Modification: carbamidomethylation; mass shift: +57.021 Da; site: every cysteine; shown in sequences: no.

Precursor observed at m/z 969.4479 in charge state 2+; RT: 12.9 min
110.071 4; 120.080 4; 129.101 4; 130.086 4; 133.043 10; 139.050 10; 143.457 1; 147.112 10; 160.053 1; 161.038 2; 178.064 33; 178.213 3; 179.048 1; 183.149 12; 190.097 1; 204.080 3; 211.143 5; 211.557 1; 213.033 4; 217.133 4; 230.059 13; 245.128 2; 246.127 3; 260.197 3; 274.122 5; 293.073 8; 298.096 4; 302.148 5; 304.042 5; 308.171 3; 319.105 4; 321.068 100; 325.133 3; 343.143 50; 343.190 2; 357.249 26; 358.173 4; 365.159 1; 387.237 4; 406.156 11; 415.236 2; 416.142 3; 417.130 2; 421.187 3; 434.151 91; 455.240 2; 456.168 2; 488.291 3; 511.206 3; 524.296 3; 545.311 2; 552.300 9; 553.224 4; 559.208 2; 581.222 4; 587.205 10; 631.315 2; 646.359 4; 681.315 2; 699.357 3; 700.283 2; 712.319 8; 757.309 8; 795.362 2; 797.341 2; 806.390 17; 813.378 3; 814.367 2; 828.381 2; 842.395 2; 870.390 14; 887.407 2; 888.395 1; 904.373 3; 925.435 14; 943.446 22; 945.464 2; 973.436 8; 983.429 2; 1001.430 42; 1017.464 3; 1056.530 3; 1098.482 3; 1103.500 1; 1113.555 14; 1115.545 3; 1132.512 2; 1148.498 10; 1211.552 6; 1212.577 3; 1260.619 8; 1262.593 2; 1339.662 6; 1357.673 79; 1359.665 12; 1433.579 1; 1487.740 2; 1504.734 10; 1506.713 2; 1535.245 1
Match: CCLFPFGLHCTGMPIK (firm, 99%)
Elemental formula: C86H132N22O21S4; Monoisotopic mass: 1936.8820 Da; Error: -0.4 ppm; Share of listed intensity explained: 62%; Bond coverage: 14 of 15; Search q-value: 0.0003; Measured neutral mass: 1936.881 Da
Peaks accounted for: 110.071 (Imm-H), 120.080 (Imm-F), 129.101 (y1-H2O), 130.086 (y1-NH3), 133.043 (a1), 147.112 (y1), 183.149 (int(PI-CO)), 211.143 (int(PI)), 217.133 (int(FP-CO)), 245.128 (int(FP)), 246.127 (int(CL-CO)), 260.197 (y2), 274.122 (int(CL)), 293.073 (a2), 298.096 (int(HC)), 302.148 (int(PFG)), 308.171 (int(GLH)), 319.105 (int(CTG)), 321.068 (b2), 357.249 (y3), 406.156 (a3), 415.236 (int(PFGL)), 416.142 (b3-H2O), 421.187 (int(CLF)), 434.151 (b3), 455.240 (int(FGLH)), 456.168 (int(HCTG)), 488.291 (y4), 545.311 (y5), 553.224 (a4), 581.222 (b4), 646.359 (y6), 712.319 (int(PFGLHC)), 806.390 (y7), 925.435 (y8-H2O), 943.446 (y8), 1056.530 (y9), 1113.555 (y10), 1132.512 (b9), 1260.619 (y11), 1339.662 (y12-H2O), 1357.673 (y12), 1504.734 (y13)

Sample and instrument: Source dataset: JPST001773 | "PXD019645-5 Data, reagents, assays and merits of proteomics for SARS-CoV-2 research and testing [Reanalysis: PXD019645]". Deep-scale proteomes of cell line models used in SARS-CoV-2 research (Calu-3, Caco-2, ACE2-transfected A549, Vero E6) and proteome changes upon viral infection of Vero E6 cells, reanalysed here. Digestion of the proteins employed trypsin. What were the spectra measured on? Orbitrap Fusion Lumos.